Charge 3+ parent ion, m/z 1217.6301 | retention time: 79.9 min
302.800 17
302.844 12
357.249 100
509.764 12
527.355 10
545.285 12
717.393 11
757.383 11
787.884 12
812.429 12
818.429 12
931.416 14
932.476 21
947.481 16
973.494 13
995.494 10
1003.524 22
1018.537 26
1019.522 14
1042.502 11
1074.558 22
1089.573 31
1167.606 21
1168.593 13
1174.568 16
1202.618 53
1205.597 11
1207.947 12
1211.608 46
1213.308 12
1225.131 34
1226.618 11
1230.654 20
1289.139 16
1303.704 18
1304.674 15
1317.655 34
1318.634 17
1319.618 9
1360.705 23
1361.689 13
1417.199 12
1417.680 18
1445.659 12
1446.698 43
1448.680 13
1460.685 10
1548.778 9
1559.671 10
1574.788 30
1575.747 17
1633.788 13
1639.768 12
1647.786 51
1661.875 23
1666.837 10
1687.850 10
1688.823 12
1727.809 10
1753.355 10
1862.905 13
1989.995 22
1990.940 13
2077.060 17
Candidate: YRASPSATLAALTGSTISNTLKEDQAANTSCGLPLK
Estimated confidence: firm
Mods: none
Formula: C155H260N44O55S
Precursor mass error: +1.7 ppm
Matched intensity: 67%
Species: Mus musculus
Stretches of unproven order: Y1-L9, L12-T13, S15-T16, S18-T20, S30-C31, G32-L33, P34-K36
Annotated peaks:
302.800 17 unknown
302.844 12 unknown
357.249 100 y3
509.764 12 b10(2+)
527.355 10 y5
545.285 12 b11(2+)
717.393 11 y7
757.383 11 unknown
787.884 12 y15(2+)
812.429 12 unknown
818.429 12 y8
931.416 14 unknown
932.476 21 y9
947.481 16 b9
973.494 13 b20-H2O(2+)
995.494 10 y19(2+)
1003.524 22 y10
1018.537 26 b10
1019.522 14 unknown
1042.502 11 unknown
1074.558 22 y11
1089.573 31 b11
1167.606 21 b23(2+)
1168.593 13 unknown
1174.568 16 y23(2+)
1202.618 53 y12
1205.597 11 unknown
1207.947 12 unknown
1211.608 46 prec-H2O(3+)
1213.308 12 unknown
1225.131 34 b24(2+)
1226.618 11 unknown
1230.654 20 unknown
1289.139 16 b25(2+)
1303.704 18 b13
1304.674 15 unknown
1317.655 34 y13
1318.634 17 unknown
1319.618 9 unknown
1360.705 23 b14
1361.689 13 unknown
1417.199 12 b28(2+)
1417.680 18 unknown
1445.659 12 unknown
1446.698 43 y14
1448.680 13 unknown
1460.685 10 unknown
1548.778 9 b16
1559.671 10 unknown
1574.788 30 y15
1575.747 17 unknown
1633.788 13 unknown
1639.768 12 unknown
1647.786 51 b33(2+)
1661.875 23 b17
1666.837 10 unknown
1687.850 10 y16
1688.823 12 unknown
1727.809 10 unknown
1753.355 10 unknown
1862.905 13 unknown
1989.995 22 y19
1990.940 13 unknown
2077.060 17 b21

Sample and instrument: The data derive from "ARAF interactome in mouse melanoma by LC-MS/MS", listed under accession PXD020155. In terms of species, the sample is from Mus musculus. The sample: strain: NRAS-mutated mouse melanoma cells; material: cultured melanoma cells; medium: HAM F-12 with 10% fetal bovine serum; extract: anti-ARAF immunoprecipitation, on-bead tryptic digest. Digestion enzyme: trypsin. Fragmentation: HCD; instrument: Q Exactive HF-X.